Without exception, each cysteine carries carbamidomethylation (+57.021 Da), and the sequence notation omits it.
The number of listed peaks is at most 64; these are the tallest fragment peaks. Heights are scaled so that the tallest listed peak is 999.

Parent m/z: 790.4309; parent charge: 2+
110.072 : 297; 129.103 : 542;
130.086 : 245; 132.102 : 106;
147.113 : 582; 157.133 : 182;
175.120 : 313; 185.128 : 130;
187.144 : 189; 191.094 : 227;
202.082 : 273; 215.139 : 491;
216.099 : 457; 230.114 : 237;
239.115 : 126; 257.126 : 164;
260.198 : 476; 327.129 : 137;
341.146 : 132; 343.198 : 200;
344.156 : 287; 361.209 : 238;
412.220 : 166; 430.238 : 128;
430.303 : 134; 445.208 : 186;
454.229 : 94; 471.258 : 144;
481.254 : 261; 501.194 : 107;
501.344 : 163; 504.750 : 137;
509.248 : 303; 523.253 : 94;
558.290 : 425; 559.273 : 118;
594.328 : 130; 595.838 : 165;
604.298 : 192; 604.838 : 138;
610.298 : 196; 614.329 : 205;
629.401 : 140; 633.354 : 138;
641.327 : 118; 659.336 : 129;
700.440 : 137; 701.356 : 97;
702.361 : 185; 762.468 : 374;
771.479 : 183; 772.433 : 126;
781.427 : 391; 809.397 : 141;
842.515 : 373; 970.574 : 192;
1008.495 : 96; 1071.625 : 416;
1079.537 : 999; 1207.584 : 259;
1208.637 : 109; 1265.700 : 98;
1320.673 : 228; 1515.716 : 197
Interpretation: SNLGHTQAAAGAAGLIK
Est. probability: 0.65
Alternatives: SNIGHTQAAAGAAGILK (confidence 0.35)
Assignments (first sequence):
110.072 imm(H)
129.103 y1-H2O
130.086 y1-NH3
147.113 y1
202.082 b2
230.114 int(TQ)
239.115 int(HT)
257.126 int(GAAG)
260.198 y2
430.303 y4
481.254 a5
501.344 y5
504.750 b11(2+)
509.248 b5
595.838 y13-H2O(2+)
604.298 b14(2+)
604.838 y13(2+)
610.298 b6
629.401 y7
633.354 y14(2+)
700.440 y8
771.479 y9
781.427 prec-H2O(2+)
809.397 b8
842.515 y10
970.574 y11
1008.495 b11
1071.625 y12
1079.537 b12
1207.584 b14
1265.700 y14
1320.673 b15

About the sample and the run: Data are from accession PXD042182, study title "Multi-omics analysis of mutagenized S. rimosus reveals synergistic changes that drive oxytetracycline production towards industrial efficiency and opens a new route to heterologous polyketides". Taxon: Streptomyces rimosus subsp. rimosus. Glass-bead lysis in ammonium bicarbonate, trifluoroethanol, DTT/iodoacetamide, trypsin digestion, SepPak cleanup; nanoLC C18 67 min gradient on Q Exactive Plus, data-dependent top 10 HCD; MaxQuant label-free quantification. The sample: material: cells. The digest was prepared with trypsin. The peak lists were processed by MaxQuant, which moves fragments of known charge to their 1+ m/z.